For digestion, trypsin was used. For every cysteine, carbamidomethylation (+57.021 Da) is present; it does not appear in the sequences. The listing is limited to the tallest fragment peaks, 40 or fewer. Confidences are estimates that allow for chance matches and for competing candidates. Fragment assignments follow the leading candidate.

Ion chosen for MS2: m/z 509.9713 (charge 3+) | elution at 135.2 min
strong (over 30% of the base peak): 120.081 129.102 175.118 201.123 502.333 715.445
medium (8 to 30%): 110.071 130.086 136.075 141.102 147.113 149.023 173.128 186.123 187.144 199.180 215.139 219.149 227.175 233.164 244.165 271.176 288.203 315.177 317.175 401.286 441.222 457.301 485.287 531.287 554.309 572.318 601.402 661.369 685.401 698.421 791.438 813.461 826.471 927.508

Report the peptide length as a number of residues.
Length: 13 residues.

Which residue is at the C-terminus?
It is arginine (R).

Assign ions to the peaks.
173.128 [int(LS-CO)] | 175.118 [y1] | 186.123 [b2] | 187.144 [int(TL-CO)] | 199.180 [int(LL-CO)] | 201.123 [int(LS)] | 215.139 [int(TL)] | 227.175 [int(LL)] | 271.176 [y2-NH3] | 288.203 [y2] | 401.286 [y3] | 485.287 [b4] | 502.333 [y4] | 554.309 [b5-H2O] | 572.318 [b5] | 601.402 [y5] | 685.401 [b6] | 698.421 [y6-NH3] | 715.445 [y6] | 813.461 [b7] | 826.471 [y7-NH3] | 927.508 [b8]

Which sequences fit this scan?
KGWLSLQNVTLLR
Posterior probability: 99%

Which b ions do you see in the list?
b2, b4, b5, b6, b7 and b8.

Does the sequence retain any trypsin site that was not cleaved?
Total missed: 1 (after K1).